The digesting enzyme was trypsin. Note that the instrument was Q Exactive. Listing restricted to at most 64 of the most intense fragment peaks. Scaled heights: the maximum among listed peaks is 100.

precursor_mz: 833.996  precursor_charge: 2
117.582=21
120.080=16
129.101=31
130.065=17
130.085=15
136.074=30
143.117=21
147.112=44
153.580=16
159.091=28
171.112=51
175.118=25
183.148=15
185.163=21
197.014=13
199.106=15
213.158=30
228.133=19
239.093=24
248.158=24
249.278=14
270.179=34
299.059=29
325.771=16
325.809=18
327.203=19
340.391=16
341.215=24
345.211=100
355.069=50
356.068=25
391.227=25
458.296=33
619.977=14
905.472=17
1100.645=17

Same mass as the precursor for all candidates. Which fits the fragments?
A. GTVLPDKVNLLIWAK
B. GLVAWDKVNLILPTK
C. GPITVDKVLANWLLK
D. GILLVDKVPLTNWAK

Choice B (GLVAWDKVNLILPTK).

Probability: 99%
Peak identities: 129.10 [y1-H2O], 130.09 [y1-NH3], 143.12 [a2], 147.11 [y1], 159.09 [imm W], 171.11 [b2], 185.16 [int. LV-CO], 199.11 [int. PT], 213.16 [int. LV], 228.13 [int. NL], 248.16 [y2], 270.18 [b3], 327.20 [y3-H2O], 341.22 [b4], 345.21 [y3], 458.30 [y4]